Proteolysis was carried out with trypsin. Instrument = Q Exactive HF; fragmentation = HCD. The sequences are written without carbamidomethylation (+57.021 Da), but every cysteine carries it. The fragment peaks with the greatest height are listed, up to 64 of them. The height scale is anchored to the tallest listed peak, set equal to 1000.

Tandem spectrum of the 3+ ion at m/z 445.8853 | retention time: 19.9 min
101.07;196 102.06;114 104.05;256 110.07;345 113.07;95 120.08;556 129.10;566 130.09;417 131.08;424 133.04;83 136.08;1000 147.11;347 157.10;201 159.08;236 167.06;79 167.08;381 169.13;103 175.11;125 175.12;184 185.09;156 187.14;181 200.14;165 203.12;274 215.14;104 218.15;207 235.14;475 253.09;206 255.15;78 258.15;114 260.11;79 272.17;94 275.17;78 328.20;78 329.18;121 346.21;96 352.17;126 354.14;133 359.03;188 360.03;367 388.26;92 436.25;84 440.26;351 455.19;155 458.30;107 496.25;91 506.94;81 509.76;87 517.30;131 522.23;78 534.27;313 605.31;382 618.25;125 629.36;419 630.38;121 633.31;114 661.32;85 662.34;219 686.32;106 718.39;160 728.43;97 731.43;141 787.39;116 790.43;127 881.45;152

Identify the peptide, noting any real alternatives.
TTDHYLAGMQAK (very high)

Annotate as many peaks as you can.
101.07: imm. Q
104.05: imm. M
110.07: imm. H
129.10: y1-H2O+
130.09: y1-NH3+
136.08: imm. Y
147.11: y1+
175.11: a2+
185.09: b2-H2O+
200.14: y2-H2O+
218.15: y2+
260.11: internal AGM
328.20: y3-H2O+
329.18: y3-NH3+
346.21: y3+
354.14: internal TDH
455.19: b4+
509.76: y9++
534.27: y5+
605.31: y6+
618.25: b5+
718.39: y7+
881.45: y8+